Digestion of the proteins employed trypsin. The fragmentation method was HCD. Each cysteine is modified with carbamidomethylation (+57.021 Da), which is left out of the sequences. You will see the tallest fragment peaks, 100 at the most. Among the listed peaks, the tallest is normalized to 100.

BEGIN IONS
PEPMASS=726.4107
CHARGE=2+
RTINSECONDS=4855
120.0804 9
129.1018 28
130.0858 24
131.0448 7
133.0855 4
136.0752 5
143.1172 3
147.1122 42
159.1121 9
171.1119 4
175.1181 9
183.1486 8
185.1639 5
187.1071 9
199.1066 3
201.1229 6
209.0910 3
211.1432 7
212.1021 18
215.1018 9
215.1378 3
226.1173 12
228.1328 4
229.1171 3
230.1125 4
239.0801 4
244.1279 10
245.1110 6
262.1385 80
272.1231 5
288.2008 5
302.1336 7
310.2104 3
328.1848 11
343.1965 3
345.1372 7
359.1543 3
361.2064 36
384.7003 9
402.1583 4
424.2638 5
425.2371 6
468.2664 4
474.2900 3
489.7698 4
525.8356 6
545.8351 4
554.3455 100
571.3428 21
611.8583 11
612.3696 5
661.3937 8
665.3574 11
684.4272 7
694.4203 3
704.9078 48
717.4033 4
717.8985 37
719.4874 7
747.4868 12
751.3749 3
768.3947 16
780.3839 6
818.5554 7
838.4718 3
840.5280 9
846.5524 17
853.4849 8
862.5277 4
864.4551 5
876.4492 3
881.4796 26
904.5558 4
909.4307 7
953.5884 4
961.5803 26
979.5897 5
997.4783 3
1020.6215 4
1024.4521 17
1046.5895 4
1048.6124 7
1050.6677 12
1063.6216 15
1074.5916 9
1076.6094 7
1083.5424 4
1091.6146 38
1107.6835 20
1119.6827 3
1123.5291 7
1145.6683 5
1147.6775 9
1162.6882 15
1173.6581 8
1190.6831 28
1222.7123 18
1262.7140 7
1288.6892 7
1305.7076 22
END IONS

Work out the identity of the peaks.
ion	m/z
y10(2+)	554.3455
y2	262.1385
y1	147.1122
b10	1091.6146
prec-NH3(2+)	717.8985
y3	361.2064
b11	1190.6831
y1-H2O	129.1018
b8	881.4796
y1-NH3	130.0858
b12	1305.7076
y5	571.3428
y10	1107.6835
b2-H2O	212.1021
y11	1222.7123
b7	768.3947
a11	1162.6882
a10	1063.6216
y9	1050.6677
internal IVD	328.1848
y11(2+)	611.8583
y2-H2O	244.1279
internal VD	215.1018
b10-NH3	1074.5916
b7(2+)	384.7003
y7	840.5280
internal VD-CO	187.1071
a8	853.4849
b11-NH3	1173.6581
y12(2+)	661.3937
internal PI-CO	183.1486
b12-NH3	1288.6892
b1	131.0448
internal PI	211.1432
y6	684.4272
b3	345.1372
y9(2+)	525.8356
y2-NH3	245.1110
internal PIVD	425.2371
b8-NH3	864.4551
internal VDG	272.1231
internal GPIR	424.2638
b2	230.1125
b4	402.1583
b9(2+)	489.7698
y10-NH3(2+)	545.8351
prec-H2O(2+)	717.4033
y4	474.2900
internal PIV	310.2104
b7-NH3	751.3749
y3-H2O	343.1965

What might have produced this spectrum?
  (carb)-SVDGPIRLPIVDK (confident, 99%)

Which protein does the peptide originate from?
Eukaryotic peptide chain release factor GTP-binding subunit ERF3A (GSPT1, P15170), residues 297 to 309.

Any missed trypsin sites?
No cut occurred after R7, so the count is 1.

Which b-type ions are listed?
b1, b2, b3, b4, b7, b8, b9, b10, b11 and b12.

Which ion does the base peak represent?
The ion y10(2+) accounts for m/z 554.3455: the last 10 residues (GPIRLPIVDK), charge 2+.